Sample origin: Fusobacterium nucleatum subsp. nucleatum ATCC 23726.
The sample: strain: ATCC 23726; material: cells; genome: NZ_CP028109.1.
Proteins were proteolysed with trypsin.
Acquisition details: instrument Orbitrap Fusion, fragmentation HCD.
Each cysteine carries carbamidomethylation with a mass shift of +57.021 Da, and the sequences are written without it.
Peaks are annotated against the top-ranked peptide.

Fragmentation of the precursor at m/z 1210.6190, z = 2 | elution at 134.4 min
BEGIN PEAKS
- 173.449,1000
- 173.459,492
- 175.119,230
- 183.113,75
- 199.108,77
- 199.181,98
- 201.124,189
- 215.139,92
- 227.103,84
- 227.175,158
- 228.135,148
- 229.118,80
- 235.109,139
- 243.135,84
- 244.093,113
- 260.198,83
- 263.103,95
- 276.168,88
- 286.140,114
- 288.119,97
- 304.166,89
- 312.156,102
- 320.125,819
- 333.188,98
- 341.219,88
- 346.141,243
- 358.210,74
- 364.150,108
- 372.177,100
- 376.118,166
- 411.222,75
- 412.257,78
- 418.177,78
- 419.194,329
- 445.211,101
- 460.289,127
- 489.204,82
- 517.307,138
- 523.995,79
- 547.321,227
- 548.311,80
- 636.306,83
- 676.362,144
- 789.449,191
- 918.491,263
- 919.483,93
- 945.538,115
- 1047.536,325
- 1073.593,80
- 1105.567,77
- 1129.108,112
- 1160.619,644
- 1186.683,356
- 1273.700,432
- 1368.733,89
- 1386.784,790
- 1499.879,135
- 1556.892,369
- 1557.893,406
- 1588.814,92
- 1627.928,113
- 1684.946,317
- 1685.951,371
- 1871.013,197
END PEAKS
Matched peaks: 175.119: y1, 199.181: int IL-CO, 215.139: int LT, 227.175: int IL, 243.135: int LE, 244.093: int GEG, 276.168: y2, 288.119: int ESA, 304.166: int GFV, 320.125: b3, 372.177: int LEE, 419.194: b4, 460.289: y4, 547.321: y5, 676.362: y6, 789.449: y7, 918.491: y8, 1047.536: y9, 1160.619: y10, 1273.700: y11, 1386.784: y12, 1499.879: y13, 1556.892: y14, 1557.893: y14 isotope, 1627.928: y15, 1684.946: y16, 1685.951: y16 isotope, 1871.013: y18
Peptide candidates:
1. DGFVMGEGAGILILEELESALTR 0.99
Modified residues: none
Monoisotopic mass: 2419.2305 Da
Mass error: -2.9 ppm
Explained intensity: 58%
Bond coverage: 18 of 22
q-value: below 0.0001
Protein: 3-oxoacyl-[acyl-carrier-protein] synthase 2 (fabF, D5RC74)
Location: 227-249
Organism: Fusobacterium nucleatum